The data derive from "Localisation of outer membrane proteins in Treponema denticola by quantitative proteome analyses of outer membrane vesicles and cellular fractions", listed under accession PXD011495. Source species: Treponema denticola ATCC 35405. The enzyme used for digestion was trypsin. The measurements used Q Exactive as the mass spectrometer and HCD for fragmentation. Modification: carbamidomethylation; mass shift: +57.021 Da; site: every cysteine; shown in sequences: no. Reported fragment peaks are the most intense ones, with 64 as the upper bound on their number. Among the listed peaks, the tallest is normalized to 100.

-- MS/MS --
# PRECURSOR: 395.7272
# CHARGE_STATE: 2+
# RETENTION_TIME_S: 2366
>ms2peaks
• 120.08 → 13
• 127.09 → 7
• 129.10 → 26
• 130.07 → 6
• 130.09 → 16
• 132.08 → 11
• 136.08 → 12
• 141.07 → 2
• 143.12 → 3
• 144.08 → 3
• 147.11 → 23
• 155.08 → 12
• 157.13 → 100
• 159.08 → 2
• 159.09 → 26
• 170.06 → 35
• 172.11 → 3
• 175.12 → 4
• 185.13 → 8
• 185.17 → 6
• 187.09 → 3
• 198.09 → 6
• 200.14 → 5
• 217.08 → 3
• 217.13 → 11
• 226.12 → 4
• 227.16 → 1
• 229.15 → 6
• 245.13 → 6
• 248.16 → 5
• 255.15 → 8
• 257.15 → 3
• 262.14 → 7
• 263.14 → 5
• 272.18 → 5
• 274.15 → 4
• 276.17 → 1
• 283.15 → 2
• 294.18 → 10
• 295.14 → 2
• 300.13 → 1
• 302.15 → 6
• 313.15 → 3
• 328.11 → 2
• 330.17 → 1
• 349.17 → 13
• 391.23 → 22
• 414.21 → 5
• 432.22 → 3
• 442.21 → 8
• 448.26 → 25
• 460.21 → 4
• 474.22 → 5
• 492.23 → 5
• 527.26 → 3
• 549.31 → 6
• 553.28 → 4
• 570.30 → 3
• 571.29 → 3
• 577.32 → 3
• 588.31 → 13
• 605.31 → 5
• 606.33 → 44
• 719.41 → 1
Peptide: AIGTGPFK
Reliability: 0.99
PTMs: none; Chemical formula: C37H59N9O10; Calculated monoisotopic mass: 789.4385 Da; Error: +1.7 ppm; Intensity explained: 59%; Protein's organism: Treponema denticola
Matched peaks: immonium F 120.08, internal-GP-CO 127.09, y1-H2O 129.10, y1-NH3 130.09, internal-GT-H2O 141.07, y1 147.11, internal-GP 155.08, a2 157.13, internal-GT 159.08, b2 185.13, internal-PF-CO 217.13, internal-PF 245.13, y2-H2O 276.17, y2 294.18, internal-GPF 302.15, internal-GTGP 313.15, y3 391.23, y4 448.26, y5 549.31, y6-H2O 588.31, y6 606.33, y7 719.41